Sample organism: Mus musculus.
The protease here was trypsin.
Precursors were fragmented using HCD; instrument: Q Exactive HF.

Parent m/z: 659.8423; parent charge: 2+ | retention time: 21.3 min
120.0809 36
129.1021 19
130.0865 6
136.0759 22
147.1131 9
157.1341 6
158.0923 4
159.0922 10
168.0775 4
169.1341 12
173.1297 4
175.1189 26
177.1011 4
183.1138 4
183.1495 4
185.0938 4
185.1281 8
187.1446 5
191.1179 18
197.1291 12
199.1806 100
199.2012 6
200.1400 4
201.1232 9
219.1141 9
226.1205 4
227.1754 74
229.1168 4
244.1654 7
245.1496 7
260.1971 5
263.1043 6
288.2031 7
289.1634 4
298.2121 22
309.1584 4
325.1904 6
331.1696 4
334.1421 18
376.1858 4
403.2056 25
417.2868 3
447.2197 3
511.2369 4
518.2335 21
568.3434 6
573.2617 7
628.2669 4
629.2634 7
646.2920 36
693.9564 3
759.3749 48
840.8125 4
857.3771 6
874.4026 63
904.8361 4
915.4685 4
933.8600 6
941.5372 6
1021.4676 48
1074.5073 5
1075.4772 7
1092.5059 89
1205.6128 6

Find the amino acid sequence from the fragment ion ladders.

With a charge of 2+, the precursor at m/z 659.8423 amounts to 1317.670 Da as a neutral molecule.

y series, C-terminal end first, starting from the mass of water plus a proton (19.018):
y1 175.1189: +156.1011 = R
y2 289.1634: +114.0445 = N
y3 403.2056: +114.0422 = N
y4 518.2335: +115.0279 = D
y5 646.2920: +128.0585 = Q
y6 759.3749: +113.0829 = L/I
y7 874.4026: +115.0277 = D
y8 1021.4676: +147.0650 = F
y9 1092.5059: +71.0383 = A
Final y -> MH+: 226.17 = a mass that would fit L/I + L/I

From a start of one proton (1.007), the b ions read from the N-terminal end:
b2 227.1754: +226.1681 = a mass that would fit L/I + L/I
b3 298.2121: +71.0367 = A

Together the steps give (226.1681 Da)AFDLQDNNR, with each open stretch written as its mass. Mass does not tell L from I, so L stands for either.

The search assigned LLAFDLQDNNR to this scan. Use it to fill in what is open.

LL accounts for the 226.1681 gap (calc. 226.168).
Calculated mass 1317.668 Da; observed 1317.670 Da.

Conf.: 99%
Matched peaks:
- 175.12: y1+
- 289.16: y2+
- 403.21: y3+
- 518.23: y4+
- 646.29: y5+
- 759.37: y6+
- 874.40: y7+
- 1021.47: y8+
- 511.24: y8++
- 1092.51: y9+
- 227.18: b2+
- 298.21: b3+
- 158.09: y1-NH3+
- 629.26: y5-NH3+
- 857.38: y7-NH3+
- 1074.51: y9-H2O+
- 1075.48: y9-NH3+
- 199.18: a2+
- 157.13: internal LA-CO
- 185.13: internal LA
- 191.12: internal AF-CO
- 201.12: internal DL-CO
- 219.11: internal AF
- 229.12: internal DL
- 263.10: internal FD
- 334.14: internal AFD
- 376.19: internal FDL
- 120.08: F immonium